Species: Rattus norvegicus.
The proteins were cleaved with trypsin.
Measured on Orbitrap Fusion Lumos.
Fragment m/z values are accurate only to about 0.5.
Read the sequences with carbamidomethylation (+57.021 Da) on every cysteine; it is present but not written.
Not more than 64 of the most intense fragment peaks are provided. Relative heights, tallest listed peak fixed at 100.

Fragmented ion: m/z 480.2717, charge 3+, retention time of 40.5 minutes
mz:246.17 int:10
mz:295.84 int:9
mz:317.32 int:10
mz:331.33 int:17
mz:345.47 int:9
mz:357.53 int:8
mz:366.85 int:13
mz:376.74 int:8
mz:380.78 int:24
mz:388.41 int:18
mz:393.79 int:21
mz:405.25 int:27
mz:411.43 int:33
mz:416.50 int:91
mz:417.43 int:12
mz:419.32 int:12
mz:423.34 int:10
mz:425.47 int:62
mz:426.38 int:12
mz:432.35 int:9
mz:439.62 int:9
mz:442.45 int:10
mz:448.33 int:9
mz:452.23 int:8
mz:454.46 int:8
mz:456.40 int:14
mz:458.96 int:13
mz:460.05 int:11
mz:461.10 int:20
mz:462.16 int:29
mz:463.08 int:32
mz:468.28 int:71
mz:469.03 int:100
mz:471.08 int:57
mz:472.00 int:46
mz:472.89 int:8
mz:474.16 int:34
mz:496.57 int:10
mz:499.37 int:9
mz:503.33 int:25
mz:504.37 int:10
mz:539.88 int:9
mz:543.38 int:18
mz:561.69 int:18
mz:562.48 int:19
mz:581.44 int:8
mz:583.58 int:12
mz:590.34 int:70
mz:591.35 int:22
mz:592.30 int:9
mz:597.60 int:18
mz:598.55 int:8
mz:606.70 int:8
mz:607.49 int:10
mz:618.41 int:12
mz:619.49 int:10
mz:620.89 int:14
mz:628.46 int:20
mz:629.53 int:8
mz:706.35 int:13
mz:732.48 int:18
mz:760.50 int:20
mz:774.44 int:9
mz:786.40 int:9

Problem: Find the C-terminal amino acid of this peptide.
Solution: It is arginine (R).

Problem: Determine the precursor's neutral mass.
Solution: It is 1437.793 Da, since (m/z − 1.00728) × 3 gives that value.

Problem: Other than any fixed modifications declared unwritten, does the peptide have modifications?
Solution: No reportable modification.

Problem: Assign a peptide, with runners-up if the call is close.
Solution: HLVILSSVSDAAAR [99%]

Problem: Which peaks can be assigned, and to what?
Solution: 246.17 y2, 317.32 y3, 345.47 y7++, 388.41 y4, 416.50 b8-H2O++, 425.47 b8++, 432.35 y9++, 469.03 b9++, 503.33 y5, 504.37 y5 M+1, 590.34 y6, 591.35 y6 M+1, 597.60 b12++

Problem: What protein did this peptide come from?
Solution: Alpha-mannosidase (Man2b1, F7FG85), residues 853 to 866.